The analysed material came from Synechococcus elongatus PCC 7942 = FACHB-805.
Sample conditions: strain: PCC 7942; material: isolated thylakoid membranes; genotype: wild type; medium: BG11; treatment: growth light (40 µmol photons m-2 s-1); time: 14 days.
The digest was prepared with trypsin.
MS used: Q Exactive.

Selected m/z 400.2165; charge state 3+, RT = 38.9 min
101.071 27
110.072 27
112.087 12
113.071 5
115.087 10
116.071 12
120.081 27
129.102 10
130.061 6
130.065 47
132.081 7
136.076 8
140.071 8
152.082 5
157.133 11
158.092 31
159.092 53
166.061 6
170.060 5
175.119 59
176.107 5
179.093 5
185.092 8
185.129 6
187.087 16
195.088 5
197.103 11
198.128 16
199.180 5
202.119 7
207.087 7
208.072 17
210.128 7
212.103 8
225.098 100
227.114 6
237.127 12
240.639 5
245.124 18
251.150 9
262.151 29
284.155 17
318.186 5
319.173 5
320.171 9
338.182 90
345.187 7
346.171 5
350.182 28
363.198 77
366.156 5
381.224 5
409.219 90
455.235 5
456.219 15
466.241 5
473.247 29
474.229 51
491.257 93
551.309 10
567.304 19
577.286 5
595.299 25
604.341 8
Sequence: SHLAWIQTSR (prob. 0.99)
Modifications: none | Molecular formula: C53H83N17O15 | Calculated mass: 1197.6255 Da | Mass error: +1.8 ppm | Backbone bonds with an ion: 8 of 9 | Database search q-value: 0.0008 | Cleavage: one end was not made by the enzyme
Annotation: 175.119 = y1+, 262.151 = y2+, 363.198 = y3+, 491.257 = y4+, 604.341 = y5+, 225.098 = b2+, 338.182 = b3+, 409.219 = b4+, 595.299 = b5+, 158.092 = y1-NH3+, 245.124 = y2-NH3+, 345.187 = y3-H2O+, 346.171 = y3-NH3+, 473.247 = y4-H2O+, 474.229 = y4-NH3+, 237.127 = y4-H2O++, 207.087 = b2-H2O+, 320.171 = b3-H2O+, 577.286 = b5-H2O+, 197.103 = a2+, 381.224 = a4+, 567.304 = a5+, 157.133 = int LA-CO, 185.129 = int LA, 251.150 = int HL, 101.071 = imm. Q, 110.072 = imm. H, 112.087 = imm. R-NH3, 159.092 = imm. W